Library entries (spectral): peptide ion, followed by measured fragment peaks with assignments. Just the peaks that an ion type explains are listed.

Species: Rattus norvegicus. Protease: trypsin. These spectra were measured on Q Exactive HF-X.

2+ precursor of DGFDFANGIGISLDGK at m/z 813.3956
263.100: 390 = FD internal, 292.130: 69 = a(3), 301.150: 66 = y(3)-H2O, 316.150: 78 = SLD internal, 319.160: 506 = y(3), 320.120: 397 = b(3), 334.140: 83 = DFA internal, 417.140: 136 = b(4)-H2O, 432.250: 256 = y(4), 435.150: 467 = b(4),
501.270: 87 = y(5)-H2O, 519.280: 906 = y(5), 632.360: 157 = y(6), 671.370: 68 = y(7)-H2O, 689.380: 1000 = y(7), 802.470: 133 = y(8), 807.300: 66 = b(8)-NH3, 859.490: 441 = y(9), 956.520: 110 = y(10)-NH3, 973.530: 417 = y(10),
1027.550: 78 = y(11)-NH3, 1044.570: 455 = y(11), 1191.640: 169 = y(12), 1306.660: 122 = y(13)
Probability correct: 99%

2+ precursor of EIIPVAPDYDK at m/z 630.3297
215.140: 1000 = a(2), 225.120: 136 = b(2)-H2O, 243.130: 696 = b(2), 262.140: 62 = y(2), 310.210: 34 = IPV internal, 356.220: 36 = b(3), 376.150: 63 = PDY internal, 425.200: 164 = y(3), 452.720: 279 = y(8)²⁺, 491.180: 181 = PDYD internal,
540.230: 60 = y(4), 619.270: 50 = y(5)-H2O, 637.280: 781 = y(5), 643.310: 30 = PVAPDY internal, 690.310: 36 = y(6)-H2O, 708.320: 564 = y(6), 807.390: 155 = y(7), 904.440: 682 = y(8), 1017.530: 62 = y(9)
Probability correct: 99%

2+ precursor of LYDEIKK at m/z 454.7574
249.160: 994 = a(2), 275.210: 528 = y(2), 277.150: 125 = b(2), 358.160: 117 = DEI internal, 388.290: 233 = y(3), 392.180: 76 = b(3), 398.220: 109 = y(6)²⁺, 408.140: 426 = YDE internal, 493.230: 65 = a(4), 517.330: 179 = y(4),
521.220: 135 = b(4), 632.360: 1000 = y(5), 795.420: 842 = y(6)
Probability correct: 98%